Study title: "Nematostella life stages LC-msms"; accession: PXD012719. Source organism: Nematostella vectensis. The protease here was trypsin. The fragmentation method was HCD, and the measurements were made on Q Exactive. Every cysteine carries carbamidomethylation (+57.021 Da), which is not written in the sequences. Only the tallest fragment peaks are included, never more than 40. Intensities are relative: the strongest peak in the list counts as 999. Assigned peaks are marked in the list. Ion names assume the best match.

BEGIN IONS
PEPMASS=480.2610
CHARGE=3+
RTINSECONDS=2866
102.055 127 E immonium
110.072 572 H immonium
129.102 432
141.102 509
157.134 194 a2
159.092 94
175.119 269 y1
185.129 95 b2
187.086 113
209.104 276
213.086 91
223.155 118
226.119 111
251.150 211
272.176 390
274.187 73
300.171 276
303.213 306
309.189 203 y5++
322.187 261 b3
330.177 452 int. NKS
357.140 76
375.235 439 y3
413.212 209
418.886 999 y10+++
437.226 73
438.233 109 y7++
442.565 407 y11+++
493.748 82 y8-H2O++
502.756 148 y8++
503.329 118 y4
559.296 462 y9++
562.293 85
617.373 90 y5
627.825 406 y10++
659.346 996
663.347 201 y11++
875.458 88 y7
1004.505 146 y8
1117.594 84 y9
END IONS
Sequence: IAHLEEENKSLR - 99%
Mods: none
Monoisotopic mass: 1437.7576 Da
Intensity explained: 57%
Backbone bonds with an ion: 9 of 11
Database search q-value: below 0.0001
Observed mass: 1437.761 Da
Order not fixed by the main ion series: S10-L11